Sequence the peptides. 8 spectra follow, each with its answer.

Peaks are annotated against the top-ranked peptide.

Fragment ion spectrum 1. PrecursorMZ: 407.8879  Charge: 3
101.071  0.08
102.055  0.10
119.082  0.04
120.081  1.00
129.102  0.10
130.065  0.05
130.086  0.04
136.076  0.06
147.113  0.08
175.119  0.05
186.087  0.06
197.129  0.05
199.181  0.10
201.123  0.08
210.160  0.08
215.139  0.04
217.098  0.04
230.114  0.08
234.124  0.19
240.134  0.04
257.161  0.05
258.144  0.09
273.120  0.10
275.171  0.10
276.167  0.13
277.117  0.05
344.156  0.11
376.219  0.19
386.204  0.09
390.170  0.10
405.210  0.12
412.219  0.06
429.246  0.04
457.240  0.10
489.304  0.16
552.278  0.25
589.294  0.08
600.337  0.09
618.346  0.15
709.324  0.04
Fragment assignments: 147.113: y1 +K; 275.171: y2 +Q; 376.219: y3 +T; 489.304: y4 +I; 618.346: y5 +E; 201.123: b2 +LS; 258.144: b3 +G; 386.204: b4 +Q; 457.240: b5 +A; 129.102: y1-18; 130.086: y1-17; 257.161: y2-18; 600.337: y5-18; 240.134: b3-18; 429.246: a5; 186.087: int. GQ; 197.129: int. IT-18; 215.139: int. IT; 230.114: int. TQ; 273.120: int. SGQ; 277.117: int. FE; 344.156: int. SGQA; 101.071: immonium Q; 102.055: immonium E; 120.081: immonium F
Sequences that fit:
* LSGQAFEITQK: 0.99
Molecular formula: C54H88N14O18; Calculated monoisotopic mass: 1220.6401 Da; Explained intensity: 69%

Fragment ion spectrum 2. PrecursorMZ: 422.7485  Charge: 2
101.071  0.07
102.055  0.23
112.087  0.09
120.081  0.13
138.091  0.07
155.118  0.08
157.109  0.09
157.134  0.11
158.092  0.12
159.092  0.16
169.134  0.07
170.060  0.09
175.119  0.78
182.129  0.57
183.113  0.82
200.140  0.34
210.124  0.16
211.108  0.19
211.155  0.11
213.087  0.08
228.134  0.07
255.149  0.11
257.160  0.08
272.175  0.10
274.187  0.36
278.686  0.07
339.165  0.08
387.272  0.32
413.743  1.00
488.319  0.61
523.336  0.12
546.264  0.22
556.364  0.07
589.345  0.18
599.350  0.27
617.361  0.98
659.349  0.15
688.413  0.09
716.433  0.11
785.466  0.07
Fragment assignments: 175.119: y1 +R; 274.187: y2 +V; 387.272: y3 +L; 488.319: y4 +T; 617.361: y5 +E; 716.433: y6 +V; 228.134: b2 +QV; 157.109: y1-18; 158.092: y1-17; 257.160: y2-17; 599.350: y5-18; 210.124: b2-18; 211.108: b2-17; 339.165: b3-18; 101.071: a1; 200.140: a2; 413.743: parent-18^2; 102.055: immonium E; 112.087: immonium R-17
Sequences that fit:
* QVETLVR: 0.99
Molecular formula: C36H65N11O12; Calculated monoisotopic mass: 843.4814 Da; Explained intensity: 63%

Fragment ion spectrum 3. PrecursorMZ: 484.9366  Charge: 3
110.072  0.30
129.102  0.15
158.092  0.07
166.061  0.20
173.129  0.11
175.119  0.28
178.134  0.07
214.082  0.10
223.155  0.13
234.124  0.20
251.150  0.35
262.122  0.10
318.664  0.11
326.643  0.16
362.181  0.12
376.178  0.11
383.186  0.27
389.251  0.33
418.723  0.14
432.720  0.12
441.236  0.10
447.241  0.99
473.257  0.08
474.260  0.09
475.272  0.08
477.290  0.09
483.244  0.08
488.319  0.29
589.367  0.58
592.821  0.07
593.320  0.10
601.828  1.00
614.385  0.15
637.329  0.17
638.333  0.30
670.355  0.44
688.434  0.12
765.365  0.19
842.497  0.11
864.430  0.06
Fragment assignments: 175.119: y1 +R; 389.251: y3 +TL; 488.319: y4 +V; 589.367: y5 +T; 688.434: y6 +V; 601.828: y10^2; 670.355: y11^2 +H; 447.241: y11^3; 251.150: b2 +LH; 318.664: b5^2 +NRD; 765.365: b6 +E; 383.186: b6^2; 864.430: b7 +V; 432.720: b7^2; 483.244: b8^2 +T; 158.092: y1-17; 592.821: y10-18^2; 593.320: y10-17^2; 223.155: a2; 110.072: immonium H
Sequences that fit:
* LHNRDEVTVTLR: 0.99
Molecular formula: C61H105N21O20; Calculated monoisotopic mass: 1451.7845 Da; Explained intensity: 69%

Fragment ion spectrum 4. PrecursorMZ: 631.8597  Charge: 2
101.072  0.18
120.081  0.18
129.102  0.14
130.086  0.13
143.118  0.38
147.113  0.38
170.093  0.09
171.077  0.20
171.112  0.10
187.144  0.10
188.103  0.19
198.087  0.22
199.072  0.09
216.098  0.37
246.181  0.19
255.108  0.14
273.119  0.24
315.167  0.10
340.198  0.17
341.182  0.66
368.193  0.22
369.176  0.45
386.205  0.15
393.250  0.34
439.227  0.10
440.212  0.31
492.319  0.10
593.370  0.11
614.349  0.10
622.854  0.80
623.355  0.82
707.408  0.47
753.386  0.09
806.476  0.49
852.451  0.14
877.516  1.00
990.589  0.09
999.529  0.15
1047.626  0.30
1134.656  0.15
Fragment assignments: 147.113: y1 +K; 246.181: y2 +V; 393.250: y3 +F; 492.319: y4 +V; 593.370: y5 +T; 707.408: y6 +N; 806.476: y7 +V; 877.516: y8 +A; 990.589: y9 +I; 1047.626: y10 +G; 1134.656: y11 +S; 216.098: b2 +QS; 273.119: b3 +G; 386.205: b4 +I; 129.102: y1-18; 130.086: y1-17; 198.087: b2-18; 199.072: b2-17; 255.108: b3-18; 368.193: b4-18; 369.176: b4-17; 439.227: b5-18; 440.212: b5-17; 753.386: b8-18; 852.451: b9-18; 999.529: b10-18; 101.072: a1; 188.103: a2; 622.854: parent-18^2; 623.355: parent-17^2; 143.118: int. GI-28; 171.112: int. GI; 315.167: int. VNT; 120.081: immonium F
Sequences that fit:
* QSGIAVNTVFVK: 0.99
Molecular formula: C57H95N15O17; Calculated monoisotopic mass: 1261.7030 Da; Explained intensity: 88%

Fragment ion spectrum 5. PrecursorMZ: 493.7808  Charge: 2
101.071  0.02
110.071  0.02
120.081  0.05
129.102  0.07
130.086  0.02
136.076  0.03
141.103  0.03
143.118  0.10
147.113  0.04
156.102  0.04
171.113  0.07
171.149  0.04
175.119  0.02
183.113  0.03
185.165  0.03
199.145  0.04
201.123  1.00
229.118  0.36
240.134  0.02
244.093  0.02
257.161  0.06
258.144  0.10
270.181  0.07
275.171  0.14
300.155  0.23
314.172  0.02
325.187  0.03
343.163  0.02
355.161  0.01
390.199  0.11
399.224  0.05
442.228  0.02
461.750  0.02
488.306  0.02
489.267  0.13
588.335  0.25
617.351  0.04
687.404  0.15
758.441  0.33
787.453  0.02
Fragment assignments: 147.113: y1 +K; 275.171: y2 +Q; 390.199: y3 +D; 489.267: y4 +V; 588.335: y5 +V; 687.404: y6 +V; 758.441: y7 +A; 229.118: b2 +DI; 300.155: b3 +A; 399.224: b4 +V; 129.102: y1-18; 130.086: y1-17; 257.161: y2-18; 258.144: y2-17; 201.123: a2; 143.118: int. AV-28; 171.113: int. AV; 171.149: int. VV-28; 199.145: int. VV; 244.093: int. DQ; 270.181: int. AVV; 314.172: int. VVD; 343.163: int. VDQ; 442.228: int. VVDQ; 101.071: immonium Q
Sequences that fit:
* DIAVVVDQK: 0.99
Molecular formula: C43H75N11O15; Calculated monoisotopic mass: 985.5444 Da; Explained intensity: 90%

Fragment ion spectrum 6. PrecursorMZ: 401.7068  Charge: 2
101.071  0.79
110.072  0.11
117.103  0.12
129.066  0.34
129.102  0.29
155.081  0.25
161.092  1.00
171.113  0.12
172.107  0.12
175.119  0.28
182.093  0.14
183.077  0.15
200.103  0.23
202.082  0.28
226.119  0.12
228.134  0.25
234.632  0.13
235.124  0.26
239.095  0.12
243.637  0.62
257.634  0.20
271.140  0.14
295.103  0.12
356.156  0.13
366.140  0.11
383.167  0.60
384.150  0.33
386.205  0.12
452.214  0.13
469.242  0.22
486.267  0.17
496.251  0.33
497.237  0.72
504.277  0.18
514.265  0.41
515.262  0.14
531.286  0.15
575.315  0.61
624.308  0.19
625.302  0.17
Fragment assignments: 161.092: y2 +AA; 200.103: b2 +QA; 514.265: b5 +SNI; 271.140: y3-18; 182.093: b2-18; 183.077: b2-17; 383.167: b4-18; 384.150: b4-17; 496.251: b5-18; 497.237: b5-17; 624.308: b6-18; 625.302: b6-17; 101.071: a1; 172.107: a2; 486.267: a5; 202.082: int. SN; 228.134: int. NI; 386.205: int. ASNI
Sequences that fit:
* QASNIQAA: 0.90
Molecular formula: C32H55N11O13; Calculated monoisotopic mass: 801.3981 Da; Explained intensity: 57%

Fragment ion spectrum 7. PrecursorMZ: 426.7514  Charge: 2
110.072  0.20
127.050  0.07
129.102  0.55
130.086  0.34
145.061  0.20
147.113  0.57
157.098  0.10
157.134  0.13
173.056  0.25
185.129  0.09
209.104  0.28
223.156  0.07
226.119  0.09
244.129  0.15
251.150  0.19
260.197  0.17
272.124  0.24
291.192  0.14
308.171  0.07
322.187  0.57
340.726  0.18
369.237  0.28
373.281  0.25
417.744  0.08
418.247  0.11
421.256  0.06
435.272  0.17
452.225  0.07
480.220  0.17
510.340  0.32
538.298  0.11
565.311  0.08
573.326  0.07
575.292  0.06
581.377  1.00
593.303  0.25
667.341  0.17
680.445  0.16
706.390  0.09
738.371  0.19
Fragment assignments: 147.113: y1 +K; 260.197: y2 +L; 373.281: y3 +L; 510.340: y4 +H; 581.377: y5 +A; 291.192: y5^2; 680.445: y6 +V; 340.726: y6^2; 369.237: y7^2 +G; 173.056: b2 +DG; 272.124: b3 +V; 480.220: b5 +AH; 593.303: b6 +L; 706.390: b7 +L; 129.102: y1-18; 130.086: y1-17; 575.292: b6-18; 145.061: a2; 244.129: a3; 452.225: a5; 565.311: a6; 417.744: parent-18^2; 157.098: int. GV; 209.104: int. AH; 223.156: int. HL-28; 251.150: int. HL; 308.171: int. VAH; 322.187: int. AHL; 421.256: int. VAHL; 435.272: int. AHLL; 110.072: immonium H
Sequences that fit:
* DGVAHLLK: 0.99
Molecular formula: C38H65N11O11; Calculated monoisotopic mass: 851.4865 Da; Explained intensity: 88%

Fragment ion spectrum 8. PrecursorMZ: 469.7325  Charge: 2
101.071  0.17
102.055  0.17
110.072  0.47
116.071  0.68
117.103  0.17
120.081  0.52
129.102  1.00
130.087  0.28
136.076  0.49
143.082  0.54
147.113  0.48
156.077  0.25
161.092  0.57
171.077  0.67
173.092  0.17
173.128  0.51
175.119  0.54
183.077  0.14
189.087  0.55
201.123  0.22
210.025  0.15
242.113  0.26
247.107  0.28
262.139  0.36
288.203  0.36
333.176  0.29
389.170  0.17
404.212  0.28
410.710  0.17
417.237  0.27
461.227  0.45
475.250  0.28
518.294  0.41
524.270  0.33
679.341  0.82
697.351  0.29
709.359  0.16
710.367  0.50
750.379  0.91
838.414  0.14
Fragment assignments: 147.113: y1 +K; 262.139: y2 +D; 333.176: y3 +A; 404.212: y4 +A; 475.250: y5 +A; 679.341: y7 +GF; 750.379: y8 +A; 189.087: b2 +ST; 129.102: y1-18; 130.087: y1-17; 171.077: b2-18; 242.113: b3-18; 161.092: a2; 143.082: int. AA; 173.092: int. TA; 120.081: immonium F
Sequences that fit:
* STAGFAAADK: 0.99
Molecular formula: C40H63N11O15; Calculated monoisotopic mass: 937.4505 Da; Explained intensity: 52%

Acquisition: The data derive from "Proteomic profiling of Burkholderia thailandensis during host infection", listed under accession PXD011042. The study's record names Homo sapiens and Burkholderia thailandensis. Click reaction with biotin-alkyne and streptavidin enrichment; short SDS-PAGE lane cut into 10 bands, in-gel trypsin digestion; nanoLC C18 coupled to Q Exactive, data-dependent top-15, label-free spectral counting. Peptides were generated by digestion with trypsin. The instrument used was Q Exactive.